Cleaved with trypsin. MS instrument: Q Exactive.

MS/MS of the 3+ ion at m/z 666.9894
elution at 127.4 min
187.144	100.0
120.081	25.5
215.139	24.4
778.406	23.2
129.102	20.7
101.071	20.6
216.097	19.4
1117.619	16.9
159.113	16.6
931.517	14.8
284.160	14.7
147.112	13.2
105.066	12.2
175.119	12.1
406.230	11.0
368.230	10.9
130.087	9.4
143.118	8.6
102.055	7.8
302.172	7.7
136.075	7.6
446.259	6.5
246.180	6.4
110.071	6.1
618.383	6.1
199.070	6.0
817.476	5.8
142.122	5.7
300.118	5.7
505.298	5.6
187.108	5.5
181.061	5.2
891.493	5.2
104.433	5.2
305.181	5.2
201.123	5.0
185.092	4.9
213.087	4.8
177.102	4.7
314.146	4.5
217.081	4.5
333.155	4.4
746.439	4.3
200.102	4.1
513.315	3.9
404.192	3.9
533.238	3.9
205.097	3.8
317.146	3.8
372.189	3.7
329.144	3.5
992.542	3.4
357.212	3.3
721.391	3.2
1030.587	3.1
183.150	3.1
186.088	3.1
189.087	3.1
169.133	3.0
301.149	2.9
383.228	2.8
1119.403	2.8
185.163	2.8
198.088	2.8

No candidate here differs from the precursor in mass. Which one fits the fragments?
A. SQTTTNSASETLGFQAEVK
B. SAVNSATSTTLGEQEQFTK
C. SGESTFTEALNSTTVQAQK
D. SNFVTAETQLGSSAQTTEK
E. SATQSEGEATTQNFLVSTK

Answer: A

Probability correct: 99%
Assignments: y1 147.112, y2 246.180, y4 446.259, y6 721.391, y7 778.406, y8 891.493, y9 992.542, b2 216.097, b3 317.146, y1-18 129.102, y1-17 130.087, y3-18 357.212, b2-18 198.088, b2-17 199.070, b3-17 300.118, QAE internal 329.144, GFQ internal 333.155, GFQA internal 404.192, Imm-Q 101.071, Imm-E 102.055, Imm-F 120.081
Likely co-fragmented peptide: TISVNAQLVTSAK, 2+, precursor 666.38. Ions: b2 215.139, b3 302.172, y3 305.181, y4 406.230, y5 505.298, y6 618.383, y7 746.439, y8 817.476, y9 931.517, y10 1030.587, y11 1117.619